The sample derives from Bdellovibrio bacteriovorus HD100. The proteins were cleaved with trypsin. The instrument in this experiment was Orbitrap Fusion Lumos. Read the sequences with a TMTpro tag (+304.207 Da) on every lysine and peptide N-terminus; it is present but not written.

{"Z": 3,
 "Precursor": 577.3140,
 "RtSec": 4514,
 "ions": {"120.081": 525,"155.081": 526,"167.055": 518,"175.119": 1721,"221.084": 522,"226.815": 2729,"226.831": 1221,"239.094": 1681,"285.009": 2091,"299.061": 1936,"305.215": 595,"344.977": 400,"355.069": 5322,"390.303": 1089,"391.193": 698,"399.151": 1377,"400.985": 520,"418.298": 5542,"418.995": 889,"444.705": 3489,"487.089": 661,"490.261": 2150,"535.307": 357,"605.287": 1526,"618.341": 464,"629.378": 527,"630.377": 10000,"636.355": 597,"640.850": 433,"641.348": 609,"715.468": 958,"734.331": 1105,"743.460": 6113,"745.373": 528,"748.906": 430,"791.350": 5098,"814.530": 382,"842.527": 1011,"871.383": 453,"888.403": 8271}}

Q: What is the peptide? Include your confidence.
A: LPDLVPGEDVTDR
ID confidence: 99%

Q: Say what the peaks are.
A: 175.119 -> y1 +R | 391.193 -> y3 +TD | 490.261 -> y4 +V | 605.287 -> y5 +D | 734.331 -> y6 +E | 791.350 -> y7 +G | 888.403 -> y8 +P | 444.705 -> y8++ | 418.298 -> b1 +L | 630.377 -> b3 +PD | 743.460 -> b4 +L | 842.527 -> b5 +V | 871.383 -> y8-NH3 | 390.303 -> a1 | 715.468 -> a4 | 814.530 -> a5 | 155.081 -> PG internal | 399.151 -> PGED internal | 305.215 -> whole tag

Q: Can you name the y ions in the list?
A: y1, y3, y4, y5, y6, y7 and y8.

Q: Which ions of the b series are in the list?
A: b1, b3, b4 and b5.